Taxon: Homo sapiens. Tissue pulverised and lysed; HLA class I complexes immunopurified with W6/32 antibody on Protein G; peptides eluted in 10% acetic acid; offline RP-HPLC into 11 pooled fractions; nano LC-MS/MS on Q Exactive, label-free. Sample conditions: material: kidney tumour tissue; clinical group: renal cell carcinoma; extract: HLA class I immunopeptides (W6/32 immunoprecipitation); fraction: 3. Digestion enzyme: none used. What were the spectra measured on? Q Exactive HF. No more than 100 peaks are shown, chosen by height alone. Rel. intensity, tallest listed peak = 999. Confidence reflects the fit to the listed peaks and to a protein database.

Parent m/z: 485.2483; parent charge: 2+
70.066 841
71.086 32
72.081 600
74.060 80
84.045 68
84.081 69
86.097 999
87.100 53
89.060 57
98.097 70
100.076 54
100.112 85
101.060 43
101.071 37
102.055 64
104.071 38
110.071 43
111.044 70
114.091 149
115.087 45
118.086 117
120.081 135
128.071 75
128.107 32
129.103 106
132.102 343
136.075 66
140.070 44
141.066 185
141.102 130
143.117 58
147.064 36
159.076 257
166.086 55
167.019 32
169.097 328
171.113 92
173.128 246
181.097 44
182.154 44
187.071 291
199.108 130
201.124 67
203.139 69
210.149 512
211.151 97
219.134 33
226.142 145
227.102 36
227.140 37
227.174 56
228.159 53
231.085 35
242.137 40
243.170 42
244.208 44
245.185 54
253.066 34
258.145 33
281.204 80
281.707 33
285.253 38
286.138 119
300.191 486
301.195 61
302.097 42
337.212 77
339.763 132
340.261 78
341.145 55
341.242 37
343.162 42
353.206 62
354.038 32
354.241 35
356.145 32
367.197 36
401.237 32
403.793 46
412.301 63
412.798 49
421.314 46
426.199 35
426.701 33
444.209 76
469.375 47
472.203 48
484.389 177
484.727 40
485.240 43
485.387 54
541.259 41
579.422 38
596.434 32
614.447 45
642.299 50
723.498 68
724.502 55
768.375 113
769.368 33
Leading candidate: GEDGLPTPAL
Match confidence: 99%
Other possibilities: none
PTMs: none | Error: +0.6 ppm | Matched intensity: 39% | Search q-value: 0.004 | Neutral mass: 968.482 Da
Peak identities: 70.07 (immonium P), 74.06 (immonium T), 84.05 (immonium E-18), 86.10 (immonium L/I), 87.10 (immonium L/I iso1), 102.06 (immonium E), 114.09 (y1-18), 132.10 (y1), 159.08 (a2), 187.07 (b2), 203.14 (y2), 286.14 (internal DGL), 300.19 (y3), 301.20 (y3 iso1), 302.10 (b3), 367.20 (internal PTPA), 401.24 (y4), 444.21 (a5), 472.20 (b5)